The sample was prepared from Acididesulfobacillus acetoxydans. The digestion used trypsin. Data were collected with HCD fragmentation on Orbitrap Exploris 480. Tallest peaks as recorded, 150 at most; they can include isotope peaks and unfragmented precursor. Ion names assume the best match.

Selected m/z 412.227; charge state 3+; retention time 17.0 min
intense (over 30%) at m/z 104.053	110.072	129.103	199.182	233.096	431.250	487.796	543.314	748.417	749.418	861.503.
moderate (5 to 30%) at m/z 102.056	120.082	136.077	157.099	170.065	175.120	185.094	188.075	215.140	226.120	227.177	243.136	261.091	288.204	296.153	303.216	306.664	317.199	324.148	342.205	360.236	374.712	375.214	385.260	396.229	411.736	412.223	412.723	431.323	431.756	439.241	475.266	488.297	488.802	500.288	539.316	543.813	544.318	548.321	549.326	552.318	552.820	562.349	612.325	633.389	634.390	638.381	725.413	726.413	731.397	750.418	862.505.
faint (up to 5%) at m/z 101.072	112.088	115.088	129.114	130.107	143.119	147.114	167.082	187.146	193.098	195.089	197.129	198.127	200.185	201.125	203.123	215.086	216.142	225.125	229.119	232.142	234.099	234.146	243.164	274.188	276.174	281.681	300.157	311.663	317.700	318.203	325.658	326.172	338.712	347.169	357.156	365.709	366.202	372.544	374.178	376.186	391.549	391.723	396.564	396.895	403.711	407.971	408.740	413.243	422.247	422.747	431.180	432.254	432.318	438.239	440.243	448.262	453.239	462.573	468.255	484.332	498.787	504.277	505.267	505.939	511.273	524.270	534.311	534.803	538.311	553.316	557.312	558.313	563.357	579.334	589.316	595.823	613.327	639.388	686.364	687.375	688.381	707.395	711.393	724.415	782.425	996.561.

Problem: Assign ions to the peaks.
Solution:
- 175.120: y1 +R
- 303.216: y2 +K
- 562.349: y4 +MK
- 281.681: y4²⁺
- 633.389: y5 +A
- 317.199: y5²⁺
- 748.417: y6 +D
- 374.712: y6²⁺
- 861.503: y7 +I
- 431.250: y7²⁺
- 487.796: y8²⁺ +L
- 552.318: y9²⁺ +E
- 261.091: b2 +ME
- 374.178: b3 +L
- 731.397: y6-NH3
- 365.709: y6-H2O²⁺
- 366.202: y6-NH3²⁺
- 422.247: y7-H2O²⁺
- 543.314: y9-H2O²⁺
- 233.096: a2
- 199.182: int. LI-CO
- 201.125: int. ID-CO
- 215.140: int. EL-CO
- 225.125: int. EL-H2O
- 227.177: int. LI
- 229.119: int. ID
- 243.136: int. EL
- 300.157: int. IDA
- 342.205: int. LID
- 413.243: int. LIDA
- 102.056: E immonium
- 104.053: M immonium
- 112.088: R-NH3 immonium
- 129.114: R immonium
- 200.185: int. LI-CO M+1
- 216.142: int. EL-CO M+1
- 234.099: a2 M+1
- 317.700: y5²⁺ M+1
- 318.203: y5²⁺ M+2
- 375.214: y6²⁺ M+1
- 422.747: y7-H2O²⁺ M+1
- 431.756: y7²⁺ M+1
- 432.254: y7²⁺ M+2
- 488.297: y8²⁺ M+1
- 488.802: y8²⁺ M+2
- 543.813: y9-H2O²⁺ M+1
- 544.318: y9-H2O²⁺ M+2
- 552.820: y9²⁺ M+1
- 563.357: y4 M+1
- 634.390: y5 M+1
- 749.418: y6 M+1
- 750.418: y6 M+2
- 862.505: y7 M+1

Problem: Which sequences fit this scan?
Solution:
- MELIDAMKKR | 0.99

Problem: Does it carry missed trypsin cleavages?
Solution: Yes: after K8 and K9 (2 in all).